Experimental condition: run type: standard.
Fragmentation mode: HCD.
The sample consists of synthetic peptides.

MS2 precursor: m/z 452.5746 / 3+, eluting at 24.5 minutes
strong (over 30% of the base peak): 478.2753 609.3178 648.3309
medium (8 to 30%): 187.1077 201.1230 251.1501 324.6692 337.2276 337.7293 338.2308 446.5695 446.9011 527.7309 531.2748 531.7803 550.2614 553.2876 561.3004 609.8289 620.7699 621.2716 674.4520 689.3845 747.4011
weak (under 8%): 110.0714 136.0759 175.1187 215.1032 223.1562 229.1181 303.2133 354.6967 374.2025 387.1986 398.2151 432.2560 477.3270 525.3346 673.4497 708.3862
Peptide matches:
  HLLNMVSEEKR (almost certain)
Modified residues: none; Precursor error: -0.6 ppm; Neutral mass: 1354.702 Da; Residues whose order the peaks leave open: L3-N4
Ions assigned:
| m/z | ion |
|---|---|
| 110.07 | imm. H |
| 175.12 | y1 |
| 187.11 | internal VS |
| 223.16 | a2 |
| 251.15 | b2 |
| 303.21 | y2 |
| 324.67 | y5++ |
| 354.70 | b6++ |
| 374.20 | y6++ |
| 398.22 | b7++ |
| 432.26 | y3 |
| 446.57 | precursor-H2O+++ |
| 446.90 | precursor-NH3+++ |
| 478.28 | b4 |
| 553.29 | y9++ |
| 561.30 | y4 |
| 609.32 | b5 |
| 609.83 | y10++ |
| 648.33 | y5 |
| 708.39 | b6 |
| 747.40 | y6 |